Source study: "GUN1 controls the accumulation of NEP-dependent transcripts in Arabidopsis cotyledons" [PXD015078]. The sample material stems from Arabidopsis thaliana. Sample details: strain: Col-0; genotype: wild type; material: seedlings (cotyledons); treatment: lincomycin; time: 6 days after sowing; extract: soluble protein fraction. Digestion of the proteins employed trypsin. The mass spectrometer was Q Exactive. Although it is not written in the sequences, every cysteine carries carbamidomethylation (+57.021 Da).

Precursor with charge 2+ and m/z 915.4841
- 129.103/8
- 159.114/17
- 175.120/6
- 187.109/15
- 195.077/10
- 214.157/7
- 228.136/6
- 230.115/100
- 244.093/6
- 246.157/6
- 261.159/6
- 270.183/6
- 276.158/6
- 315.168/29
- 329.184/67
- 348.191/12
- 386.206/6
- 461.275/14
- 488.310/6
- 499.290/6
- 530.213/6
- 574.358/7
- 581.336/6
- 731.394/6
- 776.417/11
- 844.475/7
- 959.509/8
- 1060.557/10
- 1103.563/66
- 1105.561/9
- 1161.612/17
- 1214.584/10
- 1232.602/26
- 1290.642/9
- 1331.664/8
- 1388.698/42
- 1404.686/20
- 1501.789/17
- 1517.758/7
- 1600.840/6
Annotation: {"b2+": 230.115, "b3+": 329.184, "y11+": 1103.563, "y14+": 1388.698, "internal-LSGG": 315.168, "y12+": 1232.602, "y15+": 1501.789, "y2-NH3+": 187.109, "y5+": 461.275, "y4+": 348.191, "y8+": 776.417, "y12-H2O+": 1214.584, "y1-H2O+": 129.103, "y13+": 1331.664, "y6+": 574.358, "internal-VIG": 270.183, "b6-NH3+": 581.336, "internal-PTESD": 530.213, "y16+": 1600.840, "b5+": 499.290, "y3+": 261.159, "internal-QV": 228.136}
Peptide call: TQVIGVEPTESDILSGGK
ID confidence: 0.99
PTMs: none | Calculated mass: 1828.9418 Da | Bonds covered: 11 of 17 | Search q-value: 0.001 | Order not fixed by the main ion series: T1-Q2, P8-E10, S11-D12, G16-K18